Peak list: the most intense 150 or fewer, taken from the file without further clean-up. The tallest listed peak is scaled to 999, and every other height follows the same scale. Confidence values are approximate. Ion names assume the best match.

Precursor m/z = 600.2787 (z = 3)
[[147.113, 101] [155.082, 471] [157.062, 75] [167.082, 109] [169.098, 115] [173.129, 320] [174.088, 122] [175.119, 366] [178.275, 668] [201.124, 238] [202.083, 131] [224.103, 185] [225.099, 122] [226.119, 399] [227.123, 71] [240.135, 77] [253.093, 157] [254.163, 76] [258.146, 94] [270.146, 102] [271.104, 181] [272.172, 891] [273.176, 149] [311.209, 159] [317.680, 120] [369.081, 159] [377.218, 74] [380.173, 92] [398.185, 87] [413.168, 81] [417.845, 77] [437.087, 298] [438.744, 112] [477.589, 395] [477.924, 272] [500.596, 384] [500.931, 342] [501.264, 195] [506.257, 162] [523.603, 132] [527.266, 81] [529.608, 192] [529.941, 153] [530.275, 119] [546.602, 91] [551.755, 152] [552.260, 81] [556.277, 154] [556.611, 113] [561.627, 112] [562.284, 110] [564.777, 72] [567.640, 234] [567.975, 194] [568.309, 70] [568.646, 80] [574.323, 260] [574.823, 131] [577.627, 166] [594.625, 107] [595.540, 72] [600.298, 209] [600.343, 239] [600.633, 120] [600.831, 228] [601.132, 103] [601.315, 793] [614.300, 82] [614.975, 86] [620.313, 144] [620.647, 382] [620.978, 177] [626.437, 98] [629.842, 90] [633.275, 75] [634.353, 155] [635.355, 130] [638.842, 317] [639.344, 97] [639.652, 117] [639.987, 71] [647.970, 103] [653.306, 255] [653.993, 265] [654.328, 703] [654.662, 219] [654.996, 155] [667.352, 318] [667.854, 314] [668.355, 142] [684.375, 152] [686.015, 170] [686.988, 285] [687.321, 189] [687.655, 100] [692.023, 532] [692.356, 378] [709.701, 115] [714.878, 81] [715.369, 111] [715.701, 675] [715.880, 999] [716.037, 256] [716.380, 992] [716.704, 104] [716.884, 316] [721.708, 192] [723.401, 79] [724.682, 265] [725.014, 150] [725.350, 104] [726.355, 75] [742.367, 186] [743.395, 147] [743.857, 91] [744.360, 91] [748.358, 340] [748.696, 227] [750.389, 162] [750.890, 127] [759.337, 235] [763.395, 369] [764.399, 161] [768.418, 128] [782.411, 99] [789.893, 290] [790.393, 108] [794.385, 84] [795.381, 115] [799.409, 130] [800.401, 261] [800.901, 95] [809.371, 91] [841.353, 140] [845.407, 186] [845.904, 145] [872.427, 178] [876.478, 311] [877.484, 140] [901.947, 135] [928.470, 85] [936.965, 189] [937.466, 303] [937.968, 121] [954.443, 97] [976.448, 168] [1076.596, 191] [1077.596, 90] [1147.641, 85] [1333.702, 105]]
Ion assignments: 175.119: y(1) +R | 377.218: y(3) +TT | 506.257: y(4) +E | 634.353: y(5) +K | 317.680: y(5)++ | 763.395: y(6) +E | 876.478: y(7) +L | 438.744: y(7)++ | 1076.596: y(9) +SL | 1147.641: y(10) +A | 574.323: y(10)++ | 638.842: y(11)++ +E | 1333.702: y(12) +G | 667.352: y(12)++ | 715.880: y(13)++ +P | 477.589: y(13)+++ | 202.083: b(2) +NS | 369.081: b(3) +S(ph) | 629.842: y(11)-H2O++ | 750.389: y(14)-H3PO4++ | 271.104: b(3)-H3PO4 | 174.088: a(2) | 477.924: y(13)+++ isotope | 574.823: y(10)++ isotope | 635.355: y(5) isotope | 639.344: y(11)++ isotope | 667.854: y(12)++ isotope | 668.355: y(12)++ 2nd isotope | 716.380: y(13)++ isotope | 716.884: y(13)++ 2nd isotope | 750.890: y(14)-H3PO4++ isotope | 764.399: y(6) isotope | 877.484: y(7) isotope | 1077.596: y(9) isotope
Hits:
  NSS(ph)PGEASLLEKETTR [0.98]
PTMs: phosphorylation on S3
Molecular formula: C70H120N21O32P
Mass error: -0.2 ppm

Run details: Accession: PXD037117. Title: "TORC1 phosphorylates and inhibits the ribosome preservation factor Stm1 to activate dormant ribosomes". Species in the dataset: Saccharomyces cerevisiae and Homo sapiens. Data were collected on Orbitrap Fusion Lumos.